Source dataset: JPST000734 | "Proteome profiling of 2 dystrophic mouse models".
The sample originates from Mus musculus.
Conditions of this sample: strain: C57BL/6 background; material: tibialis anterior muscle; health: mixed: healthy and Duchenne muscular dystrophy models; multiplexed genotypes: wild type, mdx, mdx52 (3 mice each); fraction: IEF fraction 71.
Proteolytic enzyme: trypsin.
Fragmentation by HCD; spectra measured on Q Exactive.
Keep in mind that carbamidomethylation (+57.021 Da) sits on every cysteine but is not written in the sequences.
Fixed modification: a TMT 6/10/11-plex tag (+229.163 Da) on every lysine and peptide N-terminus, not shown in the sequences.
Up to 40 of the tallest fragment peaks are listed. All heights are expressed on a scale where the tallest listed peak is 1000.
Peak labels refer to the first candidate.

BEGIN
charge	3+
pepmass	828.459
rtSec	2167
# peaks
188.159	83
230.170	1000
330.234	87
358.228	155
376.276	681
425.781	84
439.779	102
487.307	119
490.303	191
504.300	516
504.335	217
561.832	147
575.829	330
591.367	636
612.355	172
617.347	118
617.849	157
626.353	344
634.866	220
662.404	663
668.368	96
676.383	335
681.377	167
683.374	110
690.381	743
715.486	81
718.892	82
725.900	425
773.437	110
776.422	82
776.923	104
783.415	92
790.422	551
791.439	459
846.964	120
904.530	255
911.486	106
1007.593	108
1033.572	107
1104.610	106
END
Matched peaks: 230.170 [cleaved tag]; 330.234 [a1]; 358.228 [b1]; 376.276 [y1]; 439.779 [b3++]; 487.307 [y2-NH3]; 504.300 [b4++]; 504.335 [y2]; 575.829 [b5++]; 591.367 [y3]; 617.347 [b6-H2O++]; 617.849 [b6-H2O++ 13C]; 626.353 [b6++]; 662.404 [y4]; 681.377 [b7-H2O++]; 690.381 [b7++]; 715.486 [b2]; 725.900 [b8++]; 773.437 [y5-H2O]; 790.422 [b9++]; 791.439 [y5]; 846.964 [b10++]; 904.530 [y6]; 911.486 [b11++]; 1007.593 [b4]; 1033.572 [y7]; 1104.610 [y8]
Candidate: QKYEE(+14.02)TQAELEASQK
P(correct): 0.90
Molecular formula: C100[13C]12H182N23[15N]3O36
Calculated mass: 2482.3524 Da
Matched intensity: 82%
Protein match: Myosin-4 (Myh4, Q5SX39)
Position in protein: 1462-1476
Taxon: Mus musculus
Measured neutral mass: 2482.355 Da
Stretches of unproven order: none